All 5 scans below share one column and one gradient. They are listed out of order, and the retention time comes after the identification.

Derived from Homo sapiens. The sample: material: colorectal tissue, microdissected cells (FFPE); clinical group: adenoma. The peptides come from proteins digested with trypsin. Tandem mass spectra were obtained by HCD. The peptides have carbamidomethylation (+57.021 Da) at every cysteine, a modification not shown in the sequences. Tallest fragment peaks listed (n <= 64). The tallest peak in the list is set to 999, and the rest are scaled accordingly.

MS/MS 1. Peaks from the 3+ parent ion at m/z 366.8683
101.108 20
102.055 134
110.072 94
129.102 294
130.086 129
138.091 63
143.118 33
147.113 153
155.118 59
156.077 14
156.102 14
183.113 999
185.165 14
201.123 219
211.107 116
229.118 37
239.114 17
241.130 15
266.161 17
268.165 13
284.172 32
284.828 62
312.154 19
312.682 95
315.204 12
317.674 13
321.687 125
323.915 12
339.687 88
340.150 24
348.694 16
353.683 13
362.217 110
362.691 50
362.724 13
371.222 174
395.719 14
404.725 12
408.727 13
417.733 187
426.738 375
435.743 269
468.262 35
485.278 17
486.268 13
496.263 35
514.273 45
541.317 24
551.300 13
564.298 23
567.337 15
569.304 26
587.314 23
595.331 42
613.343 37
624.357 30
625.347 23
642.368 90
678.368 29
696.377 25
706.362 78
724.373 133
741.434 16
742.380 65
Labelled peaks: {"147.113": "y1 +K", "284.172": "y2 +H", "541.317": "y4 +RT", "642.368": "y5 +T", "321.687": "y5^2", "741.434": "y6 +V", "371.222": "y6^2", "435.743": "y7^2 +E", "485.278": "y8^2 +V", "229.118": "b2 +EV", "129.102": "y1-H2O", "130.086": "y1-NH3", "266.161": "y2-H2O", "624.357": "y5-H2O", "625.347": "y5-NH3", "312.682": "y5-H2O^2", "362.217": "y6-H2O^2", "426.738": "y7-H2O^2", "211.107": "b2-H2O", "340.150": "b3-H2O", "102.055": "a1", "201.123": "a2", "239.114": "int. TH", "486.268": "int. EVTR", "496.263": "int. TRTH", "101.108": "K immonium", "110.072": "H immonium"}
Candidate peptides:
* EVEVTRTHK (prob. 99%)
Recorded at 20.0 min

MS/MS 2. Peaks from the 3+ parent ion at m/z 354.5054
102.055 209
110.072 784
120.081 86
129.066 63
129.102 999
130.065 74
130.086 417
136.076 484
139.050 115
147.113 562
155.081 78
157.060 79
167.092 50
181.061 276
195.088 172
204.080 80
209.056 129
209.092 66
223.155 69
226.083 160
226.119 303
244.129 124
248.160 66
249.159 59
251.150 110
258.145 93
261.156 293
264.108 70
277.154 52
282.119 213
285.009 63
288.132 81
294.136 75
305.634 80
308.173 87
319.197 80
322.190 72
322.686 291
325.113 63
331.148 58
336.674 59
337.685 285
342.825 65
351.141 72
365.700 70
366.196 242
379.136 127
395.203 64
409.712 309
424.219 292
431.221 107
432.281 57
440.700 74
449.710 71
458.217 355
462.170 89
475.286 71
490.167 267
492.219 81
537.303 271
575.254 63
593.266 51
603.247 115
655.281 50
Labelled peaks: {"147.113": "y1 +K", "261.156": "y2 +N", "424.219": "y3 +Y", "537.303": "y4 +I", "337.685": "y5^2 +H", "366.196": "y6^2 +G", "409.712": "y7^2 +S", "129.102": "y1-H2O", "130.086": "y1-NH3", "244.129": "y2-NH3", "458.217": "y8-NH3^2", "226.083": "b2-H2O", "102.055": "a1", "167.092": "int. GH-CO", "195.088": "int. GH", "223.155": "int. HI-CO", "249.159": "int. IY-CO", "251.150": "int. HI", "264.108": "int. SGH-H2O", "277.154": "int. IY", "282.119": "int. SGH", "308.173": "int. GHI", "395.203": "int. SGHI", "110.072": "H immonium", "136.076": "Y immonium"}
Candidate peptides:
* ENSGHIYNK (prob. 99%)
Recorded at 21.0 min

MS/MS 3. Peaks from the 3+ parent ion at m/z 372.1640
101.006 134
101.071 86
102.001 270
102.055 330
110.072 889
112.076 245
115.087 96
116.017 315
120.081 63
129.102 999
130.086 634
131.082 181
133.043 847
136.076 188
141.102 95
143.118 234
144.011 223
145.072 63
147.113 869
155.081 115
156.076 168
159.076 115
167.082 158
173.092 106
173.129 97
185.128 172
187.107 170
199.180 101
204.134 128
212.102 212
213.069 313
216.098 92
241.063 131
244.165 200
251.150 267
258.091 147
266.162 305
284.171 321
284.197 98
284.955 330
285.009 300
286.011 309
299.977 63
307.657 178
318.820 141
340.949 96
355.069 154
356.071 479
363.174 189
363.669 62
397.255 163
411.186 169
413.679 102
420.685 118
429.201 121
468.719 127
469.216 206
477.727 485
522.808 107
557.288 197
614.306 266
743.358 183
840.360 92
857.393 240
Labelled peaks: {"147.113": "y1 +K", "284.171": "y2 +H", "397.255": "y3 +L", "557.288": "y4 +C", "614.306": "y5 +G", "307.657": "y5^2", "743.358": "y6 +E", "857.393": "y7 +N", "429.201": "y7^2", "477.727": "y8^2 +P", "318.820": "y8^3", "258.091": "b2 +CP", "129.102": "y1-H2O", "130.086": "y1-NH3", "266.162": "y2-H2O", "363.174": "y6-H2O^2", "363.669": "y6-NH3^2", "840.360": "y7-NH3", "420.685": "y7-NH3^2", "468.719": "y8-H2O^2", "469.216": "y8-NH3^2", "133.043": "a1", "212.102": "int. PN", "251.150": "int. LH", "102.055": "E immonium", "110.072": "H immonium"}
Candidate peptides:
* CPNEGCLHK (prob. 99%)
Recorded at 29.6 min

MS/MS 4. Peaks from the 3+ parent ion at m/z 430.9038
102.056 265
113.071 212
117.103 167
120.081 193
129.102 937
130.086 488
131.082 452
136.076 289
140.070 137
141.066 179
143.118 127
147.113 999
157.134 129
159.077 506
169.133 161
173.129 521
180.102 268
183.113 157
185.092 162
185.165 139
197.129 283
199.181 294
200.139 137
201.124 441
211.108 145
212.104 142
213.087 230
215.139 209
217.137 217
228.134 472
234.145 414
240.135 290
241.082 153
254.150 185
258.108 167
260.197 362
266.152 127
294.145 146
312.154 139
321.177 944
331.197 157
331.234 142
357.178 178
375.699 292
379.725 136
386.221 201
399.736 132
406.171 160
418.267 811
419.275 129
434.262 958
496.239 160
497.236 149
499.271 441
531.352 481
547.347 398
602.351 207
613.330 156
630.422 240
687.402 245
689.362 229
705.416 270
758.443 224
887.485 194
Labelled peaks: {"147.113": "y1 +K", "234.145": "y2 +S", "321.177": "y3 +S", "434.262": "y4 +L", "547.347": "y5 +L", "705.416": "y7 +GT", "159.077": "b2 +GT", "129.102": "y1-H2O", "130.086": "y1-NH3", "687.402": "y7-H2O", "758.443": "y8-H2O", "379.725": "y8-H2O^2", "887.485": "y9-H2O", "141.066": "b2-H2O", "240.135": "b3-H2O", "497.236": "b5-H2O", "131.082": "a2", "258.108": "int. EAG", "357.178": "int. VQE", "102.056": "E immonium"}
Candidate peptides:
* GTVQEAGTLLSSK (prob. 99%)
Recorded at 95.4 min

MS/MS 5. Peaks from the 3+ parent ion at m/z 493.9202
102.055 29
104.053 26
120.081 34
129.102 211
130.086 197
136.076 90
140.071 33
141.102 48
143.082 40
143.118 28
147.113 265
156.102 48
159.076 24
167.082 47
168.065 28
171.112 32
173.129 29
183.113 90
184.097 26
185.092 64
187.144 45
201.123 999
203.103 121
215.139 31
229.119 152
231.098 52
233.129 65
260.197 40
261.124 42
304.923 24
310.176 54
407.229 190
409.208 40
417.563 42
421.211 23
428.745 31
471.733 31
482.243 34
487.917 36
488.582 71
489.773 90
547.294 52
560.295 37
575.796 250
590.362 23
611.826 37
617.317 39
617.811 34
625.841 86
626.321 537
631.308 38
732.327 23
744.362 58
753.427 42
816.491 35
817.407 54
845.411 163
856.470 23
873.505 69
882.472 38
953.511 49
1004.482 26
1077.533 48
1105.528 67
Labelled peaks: {"147.113": "y1 +K", "310.176": "y2 +Y", "407.229": "y3 +P", "489.773": "y8^2", "575.796": "y10^2 +GD", "626.321": "y11^2 +T", "229.119": "b2 +DL", "129.102": "y1-H2O", "130.086": "y1-NH3", "617.317": "y11-H2O^2", "617.811": "y11-NH3^2", "201.123": "a2", "487.917": "p-H2O^3", "159.076": "int. TG", "187.144": "int. LT-CO", "215.139": "int. LT", "233.129": "int. PY-CO", "261.124": "int. PY", "136.076": "Y immonium"}
Candidate peptides:
* DLTGDQSRSLPYK (prob. 99%)
Recorded at 85.1 min